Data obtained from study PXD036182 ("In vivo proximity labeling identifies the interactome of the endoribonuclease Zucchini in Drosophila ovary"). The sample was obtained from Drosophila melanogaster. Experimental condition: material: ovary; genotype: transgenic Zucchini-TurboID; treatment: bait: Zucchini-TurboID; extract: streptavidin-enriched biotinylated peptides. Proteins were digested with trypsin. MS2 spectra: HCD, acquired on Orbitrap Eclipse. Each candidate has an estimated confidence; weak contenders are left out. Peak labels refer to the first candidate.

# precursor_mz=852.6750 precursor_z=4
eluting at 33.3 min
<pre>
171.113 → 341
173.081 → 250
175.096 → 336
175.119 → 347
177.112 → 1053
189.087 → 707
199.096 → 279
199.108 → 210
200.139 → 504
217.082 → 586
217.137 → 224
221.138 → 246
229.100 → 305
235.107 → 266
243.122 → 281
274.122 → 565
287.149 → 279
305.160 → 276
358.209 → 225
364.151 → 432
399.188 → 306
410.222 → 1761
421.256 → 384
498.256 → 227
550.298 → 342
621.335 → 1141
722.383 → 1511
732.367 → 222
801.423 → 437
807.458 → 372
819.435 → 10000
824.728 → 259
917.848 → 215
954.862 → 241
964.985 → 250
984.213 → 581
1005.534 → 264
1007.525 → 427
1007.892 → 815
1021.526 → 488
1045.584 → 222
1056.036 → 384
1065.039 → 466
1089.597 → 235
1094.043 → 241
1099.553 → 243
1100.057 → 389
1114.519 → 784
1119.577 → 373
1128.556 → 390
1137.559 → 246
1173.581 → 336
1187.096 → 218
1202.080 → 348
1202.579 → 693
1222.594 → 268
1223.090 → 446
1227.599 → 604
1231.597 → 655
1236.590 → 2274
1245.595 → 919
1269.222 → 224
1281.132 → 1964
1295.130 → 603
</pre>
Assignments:
ion	m/z
y1	175.119
y3	421.256
y4	550.298
y5	621.335
y6	722.383
y7	819.435
y7²⁺	410.222
y9	1005.534
y11	1119.577
b2	217.082
b16²⁺	964.985
b17²⁺	1021.526
b18²⁺	1065.039
b21²⁺	1202.080
b22²⁺	1245.595
b23²⁺	1295.130
y2-NH3	305.160
y7-H2O	801.423
b18-H2O²⁺	1056.036
b22-H2O²⁺	1236.590
a2	189.087
AV internal	171.113
PT internal	199.108
YA internal	235.107
KQT internal	358.209
PTAE internal	399.188
PTAEV internal	498.256
b21²⁺+i	1202.579
Best candidate: SEENYAVVGRRYKQTFLSC[Carbamidomethyl]GGSVPTAEVFR
Confidence in the match: high
Precursor mass error: -0.6 ppm | Share of listed intensity explained: 63% | Cleavages seen: 13 of 29 | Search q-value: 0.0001 | Taxon: Drosophila melanogaster | Precursor neutral mass: 3406.671 Da | Residues whose order the peaks leave open: S1-E2, E3-F16, V28-F29